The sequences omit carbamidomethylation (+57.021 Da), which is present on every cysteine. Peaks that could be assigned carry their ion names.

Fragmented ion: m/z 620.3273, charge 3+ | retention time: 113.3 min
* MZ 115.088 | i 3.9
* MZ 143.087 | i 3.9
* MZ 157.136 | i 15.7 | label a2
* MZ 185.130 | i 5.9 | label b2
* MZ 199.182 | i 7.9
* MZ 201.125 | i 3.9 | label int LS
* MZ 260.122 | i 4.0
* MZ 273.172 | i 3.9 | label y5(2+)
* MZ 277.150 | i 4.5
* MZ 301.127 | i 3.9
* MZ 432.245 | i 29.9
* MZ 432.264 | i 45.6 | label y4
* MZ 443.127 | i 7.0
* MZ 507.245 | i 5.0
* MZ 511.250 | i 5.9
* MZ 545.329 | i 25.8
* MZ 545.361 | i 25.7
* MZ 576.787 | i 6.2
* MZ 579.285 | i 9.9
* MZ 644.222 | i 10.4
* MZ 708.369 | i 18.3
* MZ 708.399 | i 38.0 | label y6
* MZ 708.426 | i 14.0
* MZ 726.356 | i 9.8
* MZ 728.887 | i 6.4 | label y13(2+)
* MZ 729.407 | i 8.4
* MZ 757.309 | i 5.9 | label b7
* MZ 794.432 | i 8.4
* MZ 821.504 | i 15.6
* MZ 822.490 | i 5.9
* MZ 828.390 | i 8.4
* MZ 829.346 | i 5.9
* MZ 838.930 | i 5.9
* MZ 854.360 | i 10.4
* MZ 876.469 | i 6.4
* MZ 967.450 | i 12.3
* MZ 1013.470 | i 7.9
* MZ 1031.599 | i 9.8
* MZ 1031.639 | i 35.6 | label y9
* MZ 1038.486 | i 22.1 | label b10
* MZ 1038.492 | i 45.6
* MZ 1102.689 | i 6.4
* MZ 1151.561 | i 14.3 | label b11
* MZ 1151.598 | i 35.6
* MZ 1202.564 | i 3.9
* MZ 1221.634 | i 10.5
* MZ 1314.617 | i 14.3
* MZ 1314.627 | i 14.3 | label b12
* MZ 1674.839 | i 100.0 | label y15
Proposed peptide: ALSMGCHAPLLYLGSLR - near certain, 99%
Modifications: only the fixed ones | Chemical formula: C82H135N23O22S2 | Theoretical neutral mass: 1857.9593 Da | Bonds covered: 8 of 16 | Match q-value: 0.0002 | Observed mass: 1857.960 Da | Order not shown by the fragments: A1-L2, S3-M4, G5-H7, P9-L10, G14-R17

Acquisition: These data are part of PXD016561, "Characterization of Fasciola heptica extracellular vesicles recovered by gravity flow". The origin of the sample is Fasciola hepatica. The study characterises the protein cargo of extracellular vesicles released in vitro by adult Fasciola hepatica and isolated by a gravity flow dialysis method, comparing it with vesicles from differential centrifugation, and tests their immunomodulatory effects on murine dendritic cells. The deposited data are a shotgun proteomics identification of the gravity-flow vesicles. Recorded for this sample: material: extracellular vesicles from excretory-secretory products; time: adult stage, 5 h culture; extract: gravity flow dialysis isolation. Proteins were proteolysed with trypsin.